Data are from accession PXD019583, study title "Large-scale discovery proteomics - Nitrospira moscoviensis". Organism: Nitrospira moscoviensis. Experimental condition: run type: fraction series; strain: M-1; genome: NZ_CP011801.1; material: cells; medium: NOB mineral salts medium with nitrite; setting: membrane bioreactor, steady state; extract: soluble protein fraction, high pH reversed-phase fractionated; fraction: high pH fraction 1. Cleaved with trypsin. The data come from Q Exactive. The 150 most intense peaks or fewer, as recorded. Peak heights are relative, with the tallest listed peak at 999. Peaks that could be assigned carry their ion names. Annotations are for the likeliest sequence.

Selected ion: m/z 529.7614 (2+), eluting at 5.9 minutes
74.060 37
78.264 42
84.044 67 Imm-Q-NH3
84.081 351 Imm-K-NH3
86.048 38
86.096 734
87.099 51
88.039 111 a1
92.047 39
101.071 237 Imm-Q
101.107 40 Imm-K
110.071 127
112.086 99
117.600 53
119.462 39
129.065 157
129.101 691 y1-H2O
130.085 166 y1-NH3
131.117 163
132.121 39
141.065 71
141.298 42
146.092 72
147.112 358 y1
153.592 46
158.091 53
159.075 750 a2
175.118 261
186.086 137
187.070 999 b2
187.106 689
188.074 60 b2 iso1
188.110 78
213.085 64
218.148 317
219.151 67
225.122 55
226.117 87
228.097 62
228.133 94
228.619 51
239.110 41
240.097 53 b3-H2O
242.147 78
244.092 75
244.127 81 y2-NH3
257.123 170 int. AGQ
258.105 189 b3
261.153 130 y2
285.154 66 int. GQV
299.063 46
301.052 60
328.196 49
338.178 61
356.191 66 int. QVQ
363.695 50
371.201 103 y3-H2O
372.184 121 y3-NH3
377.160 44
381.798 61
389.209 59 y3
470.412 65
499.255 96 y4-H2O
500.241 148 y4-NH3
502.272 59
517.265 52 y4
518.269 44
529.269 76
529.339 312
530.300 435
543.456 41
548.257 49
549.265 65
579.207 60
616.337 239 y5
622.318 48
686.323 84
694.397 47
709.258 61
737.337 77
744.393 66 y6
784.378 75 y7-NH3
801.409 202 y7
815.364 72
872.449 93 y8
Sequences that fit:
#1 DAAGQVQQNK	99%
Modified residues: none; Formula: C42H71N15O17; Calculated monoisotopic mass: 1057.5152 Da; Protein match: Radical SAM core domain-containing protein (NITMOv2_1729, A0A0K2GBA0); Taxon: Nitrospira moscoviensis; Observed mass: 1057.508 Da